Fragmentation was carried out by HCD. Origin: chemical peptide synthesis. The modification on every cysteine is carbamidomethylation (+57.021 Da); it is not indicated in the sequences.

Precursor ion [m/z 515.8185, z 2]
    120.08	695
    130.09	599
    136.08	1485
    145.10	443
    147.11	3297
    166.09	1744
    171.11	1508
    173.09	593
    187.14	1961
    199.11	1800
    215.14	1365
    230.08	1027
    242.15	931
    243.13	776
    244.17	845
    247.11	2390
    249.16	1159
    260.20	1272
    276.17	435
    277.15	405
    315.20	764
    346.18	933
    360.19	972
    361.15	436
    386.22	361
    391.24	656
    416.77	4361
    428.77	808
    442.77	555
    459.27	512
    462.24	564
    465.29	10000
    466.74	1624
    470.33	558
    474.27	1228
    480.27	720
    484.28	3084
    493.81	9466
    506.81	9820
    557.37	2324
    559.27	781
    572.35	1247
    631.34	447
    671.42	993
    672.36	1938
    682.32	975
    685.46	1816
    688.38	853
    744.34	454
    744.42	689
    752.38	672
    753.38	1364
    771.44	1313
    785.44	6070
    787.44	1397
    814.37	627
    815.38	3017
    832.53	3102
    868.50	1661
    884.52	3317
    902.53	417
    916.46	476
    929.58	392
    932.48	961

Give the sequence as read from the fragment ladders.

Precursor m/z = 515.8185, charge = 2+, neutral mass = 1029.622 Da.

y series, read from the C-terminus, beginning at water plus a proton (19.018):
y1 147.11: +128.09 = K
y2 260.20: +113.09 = L/I
y4 470.33: +210.13 = tentatively L/I + P, order unknown
y5 557.37: +87.04 = S
y6 685.46: +128.09 = K
y7 832.53: +147.07 = F
y8 929.58: +97.05 = P
From the last y ion to the whole peptide (MH+): 101.05 = T

b series, read from the N-terminus, starting from a proton (1.007):
b2 199.11: +198.10 = tentatively P + T, order unknown
b3 346.18: +147.07 = F
b4 474.27: +128.09 = K
b ion 771.44: +297.17 = a gap of unknown composition
b ion 884.52: +113.08 = L/I
From the last b ion to the whole peptide (MH+, less water): 128.10 = K

These steps get as far as TPFKS{210.13}LK, leaving the gaps open. Mass does not tell L from I, so L stands for either.

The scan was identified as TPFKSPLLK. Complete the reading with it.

210.13 = PL (calculated 210.137)
The peptide's calculated mass is 1029.622 Da.

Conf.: near certain
Assignments: 120.08 = imm F, 130.09 = y1-NH3, 147.11 = y1, 171.11 = a2, 199.11 = b2, 260.20 = y2, 276.17 = int(FK), 346.18 = b3, 386.22 = b7^2+, 416.77 = y7^2+, 442.77 = b8^2+, 465.29 = y8^2+, 470.33 = y4, 474.27 = b4, 506.81 = precursor-H2O^2+, 557.37 = y5, 685.46 = y6, 771.44 = b7, 832.53 = y7, 884.52 = b8, 929.58 = y8